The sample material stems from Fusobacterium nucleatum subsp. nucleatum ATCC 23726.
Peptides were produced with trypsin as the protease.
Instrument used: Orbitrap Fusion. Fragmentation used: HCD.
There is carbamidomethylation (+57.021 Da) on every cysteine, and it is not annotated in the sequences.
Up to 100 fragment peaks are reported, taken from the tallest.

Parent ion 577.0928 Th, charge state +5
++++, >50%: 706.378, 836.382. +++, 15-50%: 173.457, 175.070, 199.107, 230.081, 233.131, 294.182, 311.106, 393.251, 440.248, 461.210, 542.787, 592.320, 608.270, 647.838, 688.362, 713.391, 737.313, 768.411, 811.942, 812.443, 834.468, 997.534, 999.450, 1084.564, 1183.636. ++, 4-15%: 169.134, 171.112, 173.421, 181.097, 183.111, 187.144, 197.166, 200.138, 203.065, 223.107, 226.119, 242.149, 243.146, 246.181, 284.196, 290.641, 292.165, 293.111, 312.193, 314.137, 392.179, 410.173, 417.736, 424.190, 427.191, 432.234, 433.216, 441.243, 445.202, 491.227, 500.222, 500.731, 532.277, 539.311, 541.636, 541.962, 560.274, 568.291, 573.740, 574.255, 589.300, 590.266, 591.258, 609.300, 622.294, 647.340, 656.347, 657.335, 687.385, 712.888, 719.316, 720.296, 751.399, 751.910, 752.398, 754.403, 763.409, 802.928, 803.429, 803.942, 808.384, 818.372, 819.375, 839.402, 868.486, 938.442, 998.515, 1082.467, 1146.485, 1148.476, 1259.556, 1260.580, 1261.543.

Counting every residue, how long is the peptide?
Residues: 24.

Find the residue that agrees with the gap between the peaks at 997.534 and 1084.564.
The observed gap, 87.030, agrees with the residue mass of serine (S), 87.032.

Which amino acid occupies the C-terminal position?
That is lysine (K).

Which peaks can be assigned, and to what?
246.181 y2 +VK | 393.251 y3 +F | 706.378 y6 +PTD | 834.468 y7 +K | 417.736 y7++ | 997.534 y8 +Y | 1084.564 y9 +S | 542.787 y9++ | 1183.636 y10 +V | 592.320 y10++ | 656.347 y11++ +Q | 712.888 y12++ +L | 763.409 y13++ +T | 811.942 y14++ +P | 541.636 y14+++ | 868.486 y15++ +L | 203.065 b2 +DS | 445.202 b4 +NK | 223.107 b4++ | 608.270 b5 +Y | 737.313 b6 +E | 836.382 b7 +V | 999.450 b8 +Y | 500.222 b8++ | 1146.485 b9 +M[+15.9949] | 573.740 b9++ | 1259.556 b10 +L | 688.362 y6-H2O | 647.340 y11-H2O++ | 647.838 y11-NH3++ | 754.403 y13-H2O++ | 802.928 y14-H2O++ | 803.429 y14-NH3++ | 427.191 b4-H2O | 590.266 b5-H2O | 720.296 b6-NH3 | 818.372 b7-H2O | 410.173 b7-NH3++ | 491.227 b8-H2O++ | 175.070 a2 | 808.384 a7 | 171.112 internal PT-CO | 181.097 internal PT-H2O | 199.107 internal PT | 242.149 internal LQ | 243.146 internal NK | 292.165 internal KY | 293.111 internal YE | 294.182 internal LPT-H2O | 311.106 internal YM[+15.9949] | 312.193 internal LPT | 314.137 internal PTD | 392.179 internal YEV | 424.190 internal YM[+15.9949]L | 440.248 internal PTLQ | 560.274 internal PTDFV | 713.391 y12++ iso1 | 812.443 y14++ iso1

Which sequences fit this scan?
#1 DSNKYEVYM[+15.9949]LPTLQVSYKPTDFVK (99%)

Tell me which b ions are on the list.
b2, b4, b5, b6, b7, b8, b9 and b10.

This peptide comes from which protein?
Major outer membrane protein (HMPREF0397_1003, D5RCR8), residues 308 to 331.

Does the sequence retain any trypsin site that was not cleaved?
Total missed: 1 (after K4).

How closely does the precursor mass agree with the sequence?
Against the calculated m/z of 577.0924, the error is +0.7 ppm.